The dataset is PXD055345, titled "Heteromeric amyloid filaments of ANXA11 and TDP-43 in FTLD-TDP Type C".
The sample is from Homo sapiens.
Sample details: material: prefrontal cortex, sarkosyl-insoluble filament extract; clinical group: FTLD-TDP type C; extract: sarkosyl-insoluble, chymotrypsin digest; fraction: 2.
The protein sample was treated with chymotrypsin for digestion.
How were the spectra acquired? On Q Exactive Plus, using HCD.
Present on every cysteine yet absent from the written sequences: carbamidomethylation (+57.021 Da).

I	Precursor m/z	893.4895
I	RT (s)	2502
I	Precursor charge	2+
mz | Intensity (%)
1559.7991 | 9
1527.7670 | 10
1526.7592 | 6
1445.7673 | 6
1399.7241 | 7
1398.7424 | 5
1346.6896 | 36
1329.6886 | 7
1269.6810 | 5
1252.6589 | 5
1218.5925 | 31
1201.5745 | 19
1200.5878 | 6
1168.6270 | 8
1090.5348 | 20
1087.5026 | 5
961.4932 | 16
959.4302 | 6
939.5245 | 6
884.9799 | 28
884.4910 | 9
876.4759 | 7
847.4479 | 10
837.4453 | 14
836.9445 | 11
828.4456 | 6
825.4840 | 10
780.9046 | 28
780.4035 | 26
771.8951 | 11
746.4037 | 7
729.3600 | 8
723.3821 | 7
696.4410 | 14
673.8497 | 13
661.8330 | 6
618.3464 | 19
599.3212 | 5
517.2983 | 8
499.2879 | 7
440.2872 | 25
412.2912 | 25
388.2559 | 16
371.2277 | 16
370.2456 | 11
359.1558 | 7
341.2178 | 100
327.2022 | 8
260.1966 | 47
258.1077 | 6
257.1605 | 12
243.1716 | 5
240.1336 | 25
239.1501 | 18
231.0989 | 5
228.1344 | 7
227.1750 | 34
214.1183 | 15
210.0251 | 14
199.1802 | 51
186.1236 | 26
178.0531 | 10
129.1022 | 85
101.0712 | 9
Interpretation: LINVKQENTQTEQKL 99%
Modifications: none | Theoretical neutral mass: 1784.9632 Da | Precursor error: +0.7 ppm | Share of listed intensity explained: 78% | Bond coverage: 13 of 14 | From protein: Kinesin-1 heavy chain (KIF5B, P33176) | Location: 209-223
Ion assignments: {"101.0712": "immonium Q", "186.1236": "internal NV-CO", "199.1802": "a2", "214.1183": "internal NV", "227.1750": "b2", "228.1344": "internal IN", "231.0989": "internal TE", "243.1716": "y2-NH3", "257.1605": "internal KQ", "258.1077": "internal QE", "260.1966": "y2", "327.2022": "internal INV", "341.2178": "b3", "359.1558": "internal QTE", "370.2456": "y3-H2O", "371.2277": "y3-NH3", "388.2559": "y3", "412.2912": "a4", "440.2872": "b4", "499.2879": "y4-H2O", "517.2983": "y4", "618.3464": "y5", "673.8497": "y11++", "696.4410": "b6", "723.3821": "y12++", "746.4037": "y6", "771.8951": "y13-NH3++", "780.4035": "y13++", "780.9046": "y13++ isotope", "825.4840": "b7", "836.9445": "y14++", "837.4453": "y14++ isotope", "847.4479": "y7", "884.4910": "precursor-H2O++", "884.9799": "precursor-NH3++", "939.5245": "b8", "961.4932": "y8", "1090.5348": "y9", "1168.6270": "b10", "1200.5878": "y10-H2O", "1201.5745": "y10-NH3", "1218.5925": "y10", "1252.6589": "b11-NH3", "1269.6810": "b11", "1346.6896": "y11", "1445.7673": "y12", "1559.7991": "y13"}